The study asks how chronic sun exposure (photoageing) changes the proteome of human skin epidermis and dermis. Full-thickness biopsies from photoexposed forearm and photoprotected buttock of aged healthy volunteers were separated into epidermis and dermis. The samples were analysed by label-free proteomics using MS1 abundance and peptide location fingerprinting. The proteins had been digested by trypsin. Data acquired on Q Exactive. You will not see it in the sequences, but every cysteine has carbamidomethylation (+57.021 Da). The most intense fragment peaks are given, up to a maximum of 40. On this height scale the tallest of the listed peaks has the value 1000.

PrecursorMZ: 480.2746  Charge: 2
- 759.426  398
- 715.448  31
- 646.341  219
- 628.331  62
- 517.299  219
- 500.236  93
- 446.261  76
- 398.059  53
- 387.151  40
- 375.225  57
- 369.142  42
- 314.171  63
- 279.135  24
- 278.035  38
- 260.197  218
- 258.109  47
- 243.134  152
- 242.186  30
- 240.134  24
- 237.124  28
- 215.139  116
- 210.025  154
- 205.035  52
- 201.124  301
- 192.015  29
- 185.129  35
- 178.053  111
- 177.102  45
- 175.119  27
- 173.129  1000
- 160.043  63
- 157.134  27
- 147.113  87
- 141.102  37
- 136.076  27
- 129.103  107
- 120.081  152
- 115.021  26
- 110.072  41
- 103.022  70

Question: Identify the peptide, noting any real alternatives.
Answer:
- SLLEAADLK (99%)

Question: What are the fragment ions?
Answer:
173.13: a2
759.43: y7
201.12: b2
517.30: y5
646.34: y6
260.20: y2
243.13: internal LE
215.14: internal LE-CO
129.10: y1-H2O
147.11: y1
446.26: y4
314.17: internal LEA
628.33: y6-H2O
375.23: y3
258.11: internal AAD
387.15: internal EAAD
242.19: y2-H2O